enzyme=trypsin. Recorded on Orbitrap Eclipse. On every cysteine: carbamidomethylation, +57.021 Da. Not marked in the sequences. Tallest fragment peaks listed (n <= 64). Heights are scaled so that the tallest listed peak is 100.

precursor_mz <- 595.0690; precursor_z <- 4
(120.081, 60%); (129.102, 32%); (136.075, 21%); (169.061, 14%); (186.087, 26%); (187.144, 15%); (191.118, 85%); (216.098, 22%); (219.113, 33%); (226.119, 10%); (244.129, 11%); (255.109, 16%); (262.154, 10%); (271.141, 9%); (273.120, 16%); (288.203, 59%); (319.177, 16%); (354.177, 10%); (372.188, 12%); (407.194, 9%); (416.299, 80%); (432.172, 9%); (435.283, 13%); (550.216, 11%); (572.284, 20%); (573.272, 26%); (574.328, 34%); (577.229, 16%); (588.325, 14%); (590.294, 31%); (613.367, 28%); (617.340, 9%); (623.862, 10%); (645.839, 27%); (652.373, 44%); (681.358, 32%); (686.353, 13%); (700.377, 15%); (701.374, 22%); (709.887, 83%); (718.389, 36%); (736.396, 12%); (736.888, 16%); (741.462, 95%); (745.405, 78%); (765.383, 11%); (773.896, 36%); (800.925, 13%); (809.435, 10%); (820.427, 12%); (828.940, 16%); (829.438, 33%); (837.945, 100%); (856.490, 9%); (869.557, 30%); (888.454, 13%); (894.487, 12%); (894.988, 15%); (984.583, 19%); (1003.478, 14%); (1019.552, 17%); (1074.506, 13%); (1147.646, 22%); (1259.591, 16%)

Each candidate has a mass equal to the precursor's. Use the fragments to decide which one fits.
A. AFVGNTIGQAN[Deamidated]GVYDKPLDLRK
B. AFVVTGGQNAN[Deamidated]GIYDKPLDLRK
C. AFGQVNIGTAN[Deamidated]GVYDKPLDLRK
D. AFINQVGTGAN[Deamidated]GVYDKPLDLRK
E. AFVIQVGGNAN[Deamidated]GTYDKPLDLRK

A, peptide AFVGNTIGQAN[Deamidated]GVYDKPLDLRK.

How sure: 99%
Peak labels: {"416.30": "y3", "741.46": "y6", "869.56": "y7", "435.28": "y7++", "984.58": "y8", "1147.65": "y9", "574.33": "y9++", "623.86": "y10++", "652.37": "y11++", "709.89": "y12++", "745.41": "y13++", "809.44": "y14++", "837.95": "y15++", "894.49": "y16++", "219.11": "b2", "590.29": "b6", "888.45": "b9", "129.10": "y1-H2O", "701.37": "y12-NH3++", "736.40": "y13-H2O++", "736.89": "y13-NH3++", "800.93": "y14-NH3++", "828.94": "y15-H2O++", "829.44": "y15-NH3++", "572.28": "b6-H2O", "573.27": "b6-NH3", "686.35": "b7-NH3", "191.12": "a2", "186.09": "internal GQ", "216.10": "internal NT", "244.13": "internal DK", "255.11": "internal GNT-H2O", "271.14": "internal VGN", "273.12": "internal GNT", "372.19": "internal VGNT", "407.19": "internal YDK", "120.08": "imm F", "136.08": "imm Y", "894.99": "y16++ isotope"}